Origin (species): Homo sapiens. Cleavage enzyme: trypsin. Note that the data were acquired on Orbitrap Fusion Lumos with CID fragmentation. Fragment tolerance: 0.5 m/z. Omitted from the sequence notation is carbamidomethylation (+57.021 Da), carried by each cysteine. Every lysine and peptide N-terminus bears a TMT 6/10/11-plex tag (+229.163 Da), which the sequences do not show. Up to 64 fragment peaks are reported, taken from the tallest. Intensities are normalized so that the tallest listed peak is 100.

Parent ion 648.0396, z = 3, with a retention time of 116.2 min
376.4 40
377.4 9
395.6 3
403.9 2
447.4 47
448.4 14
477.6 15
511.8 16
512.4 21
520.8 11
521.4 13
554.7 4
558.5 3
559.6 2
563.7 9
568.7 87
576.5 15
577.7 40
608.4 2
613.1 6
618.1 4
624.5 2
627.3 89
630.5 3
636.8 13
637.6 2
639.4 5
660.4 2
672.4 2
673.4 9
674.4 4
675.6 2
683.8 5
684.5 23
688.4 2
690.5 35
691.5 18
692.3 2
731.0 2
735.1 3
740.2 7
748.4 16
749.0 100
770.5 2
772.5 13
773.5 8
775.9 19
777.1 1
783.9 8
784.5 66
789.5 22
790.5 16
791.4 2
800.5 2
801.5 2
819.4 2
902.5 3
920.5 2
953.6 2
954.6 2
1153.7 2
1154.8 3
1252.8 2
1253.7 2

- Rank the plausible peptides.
  HSVASLESIVNEAK
P(correct): 0.99

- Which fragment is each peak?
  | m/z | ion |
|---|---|
| 376.4 | y_1 |
| 377.4 | y_1 isotope |
| 447.4 | y_2 |
| 448.4 | y_2 isotope |
| 477.6 | b_7++ |
| 511.8 | b_8-H2O++ |
| 520.8 | b_8++ |
| 558.5 | y_3-H2O |
| 576.5 | y_3 |
| 577.7 | b_9++ |
| 624.5 | b_4 |
| 627.3 | b_10++ |
| 672.4 | y_4-H2O |
| 673.4 | y_4-NH3 |
| 674.4 | y_4-NH3 isotope |
| 690.5 | y_4 |
| 691.5 | y_4 isotope |
| 748.4 | b_12++ |
| 772.5 | y_5-NH3 |
| 773.5 | y_5-NH3 isotope |
| 783.9 | b_13++ |
| 789.5 | y_5 |
| 902.5 | y_6 |
| 953.6 | b_7 |
| 1153.7 | b_9 |
| 1252.8 | b_10 |

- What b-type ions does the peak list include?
  b4, b7, b8, b9, b10, b12 and b13.